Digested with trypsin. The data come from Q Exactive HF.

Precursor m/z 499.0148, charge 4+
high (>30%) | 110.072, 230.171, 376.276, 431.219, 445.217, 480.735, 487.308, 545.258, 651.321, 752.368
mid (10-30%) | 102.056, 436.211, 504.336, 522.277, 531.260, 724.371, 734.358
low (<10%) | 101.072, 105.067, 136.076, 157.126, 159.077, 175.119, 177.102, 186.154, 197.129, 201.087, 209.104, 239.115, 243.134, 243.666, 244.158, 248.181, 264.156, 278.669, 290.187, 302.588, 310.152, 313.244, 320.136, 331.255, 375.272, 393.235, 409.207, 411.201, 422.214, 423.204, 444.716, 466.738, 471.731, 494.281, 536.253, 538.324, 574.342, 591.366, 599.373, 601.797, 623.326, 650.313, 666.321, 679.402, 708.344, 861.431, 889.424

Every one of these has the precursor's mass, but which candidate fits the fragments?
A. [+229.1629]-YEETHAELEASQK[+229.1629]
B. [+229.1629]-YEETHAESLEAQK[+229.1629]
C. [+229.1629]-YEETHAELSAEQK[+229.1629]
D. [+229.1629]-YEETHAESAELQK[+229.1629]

[+229.1629]-YEETHAELEASQK[+229.1629] (A). Matched fragment ions of the b and y series: 13 for A, 10 for B, 11 for C and 10 for D.

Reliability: firm, 99%
Fragment annotation: imm. Q 101.072, imm. E 102.056, imm. H 110.072, imm. Y 136.076, int. AS 159.077, int. AE 201.087, int. HA 209.104, tag ion 230.171, int. TH 239.115, int. EL 243.134, y2-NH3^2 244.158, int. THA 310.152, y1 376.276, b1 393.235, b5-H2O^2 436.211, b5^2 445.217, b6-H2O^2 471.731, b6^2 480.735, y2-NH3 487.308, a2 494.281, y2 504.336, b2 522.277, b7-H2O^2 536.253, b7^2 545.258, y3-NH3 574.342, y3 591.366, b8^2 601.797, a3 623.326, b3 651.321, b9^2 666.321, a4 724.371, b4-H2O 734.358, b4 752.368, a5 861.431, b5 889.424